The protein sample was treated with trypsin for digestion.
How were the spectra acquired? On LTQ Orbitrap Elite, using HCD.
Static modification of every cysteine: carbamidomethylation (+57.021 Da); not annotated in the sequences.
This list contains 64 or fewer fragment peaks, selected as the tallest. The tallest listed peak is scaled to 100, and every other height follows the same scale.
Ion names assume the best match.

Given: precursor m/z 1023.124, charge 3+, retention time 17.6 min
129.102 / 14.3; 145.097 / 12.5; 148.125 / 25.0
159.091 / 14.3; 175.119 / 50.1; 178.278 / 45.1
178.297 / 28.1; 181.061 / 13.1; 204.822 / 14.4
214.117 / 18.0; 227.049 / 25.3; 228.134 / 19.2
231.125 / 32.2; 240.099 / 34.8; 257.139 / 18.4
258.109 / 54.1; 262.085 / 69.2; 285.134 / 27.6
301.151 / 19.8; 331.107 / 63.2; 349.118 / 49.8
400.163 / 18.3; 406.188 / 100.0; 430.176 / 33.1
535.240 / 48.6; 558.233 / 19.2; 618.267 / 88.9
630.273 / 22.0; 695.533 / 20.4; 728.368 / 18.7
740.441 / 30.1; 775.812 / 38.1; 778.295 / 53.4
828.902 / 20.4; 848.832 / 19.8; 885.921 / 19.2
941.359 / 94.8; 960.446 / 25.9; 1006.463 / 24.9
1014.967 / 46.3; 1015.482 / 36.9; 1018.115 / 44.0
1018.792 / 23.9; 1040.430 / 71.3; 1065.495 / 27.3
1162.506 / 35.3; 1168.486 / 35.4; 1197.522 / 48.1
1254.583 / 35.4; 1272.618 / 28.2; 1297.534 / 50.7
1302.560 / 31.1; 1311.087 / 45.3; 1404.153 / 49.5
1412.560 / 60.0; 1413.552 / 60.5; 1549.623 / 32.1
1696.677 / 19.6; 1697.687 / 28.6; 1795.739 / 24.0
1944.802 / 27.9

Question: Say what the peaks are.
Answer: 175.12 is y1, 214.12 is internal VN, 228.13 is internal NL, 240.10 is internal EQ-H2O, 257.14 is internal HF-CO, 258.11 is internal EQ, 262.09 is b2, 285.13 is internal HF, 301.15 is internal SVN, 331.11 is b3-H2O, 349.12 is b3, 400.16 is internal FHD, 406.19 is y3, 430.18 is b4-H2O, 618.27 is y5, 778.30 is y6, 885.92 is b15++, 941.36 is y7, 1040.43 is y8, 1168.49 is y9, 1272.62 is b11, 1297.53 is y10, 1412.56 is y11, 1413.55 is y11 M+1, 1549.62 is y12, 1696.68 is y13, 1697.69 is y13 M+1, 1795.74 is y14

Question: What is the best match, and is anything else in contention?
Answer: TCSVNLANKHFVFHDEQVYCPDCAR
Conf.: very strong, 99%
Other possibilities: -

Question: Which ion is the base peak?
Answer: The identity of the m/z 406.188 peak is y3: the last 3 residues (CAR), charge 1+.

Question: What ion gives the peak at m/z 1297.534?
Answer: The signal at m/z 1297.534 corresponds to y10, namely the last 10 residues (EQVYCPDCAR), charge 1+.